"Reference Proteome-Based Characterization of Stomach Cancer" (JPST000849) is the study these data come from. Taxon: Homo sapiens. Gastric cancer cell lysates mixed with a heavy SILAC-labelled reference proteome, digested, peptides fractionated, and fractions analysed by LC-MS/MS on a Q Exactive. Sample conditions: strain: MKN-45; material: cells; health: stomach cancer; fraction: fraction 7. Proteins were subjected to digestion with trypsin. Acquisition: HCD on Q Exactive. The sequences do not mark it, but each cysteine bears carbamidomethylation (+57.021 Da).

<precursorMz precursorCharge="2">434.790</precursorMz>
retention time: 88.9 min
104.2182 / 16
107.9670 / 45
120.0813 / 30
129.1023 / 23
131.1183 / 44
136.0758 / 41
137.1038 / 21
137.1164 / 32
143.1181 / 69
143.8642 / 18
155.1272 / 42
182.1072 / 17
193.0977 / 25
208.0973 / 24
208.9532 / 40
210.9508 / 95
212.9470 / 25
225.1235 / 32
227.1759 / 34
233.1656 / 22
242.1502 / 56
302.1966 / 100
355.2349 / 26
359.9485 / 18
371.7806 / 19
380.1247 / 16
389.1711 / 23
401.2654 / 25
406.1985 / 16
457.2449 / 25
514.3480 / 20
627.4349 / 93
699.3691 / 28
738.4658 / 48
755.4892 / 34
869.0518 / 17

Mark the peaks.
155.1272	y1 +K(+8.01)
302.1966	y2 +F
401.2654	y3 +V
514.3480	y4 +L
627.4349	y5 +L
755.4892	y6 +Q
242.1502	b2 +IQ
355.2349	b3 +L
137.1164	y1-H2O
738.4658	y6-NH3
225.1235	b2-NH3
227.1759	internal-LL
120.0813	imm F

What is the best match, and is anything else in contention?
IQLLVFK(+8.01) 0.99

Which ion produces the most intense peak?
At m/z 302.1966 the ion is y2, which denotes the last 2 residues (FK), charge 1+.

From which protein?
Eukaryotic translation initiation factor 3 subunit L (EIF3L, Q9Y262), residues 488 to 494.

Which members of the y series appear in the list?
y1, y2, y3, y4, y5 and y6.

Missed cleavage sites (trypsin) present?
None.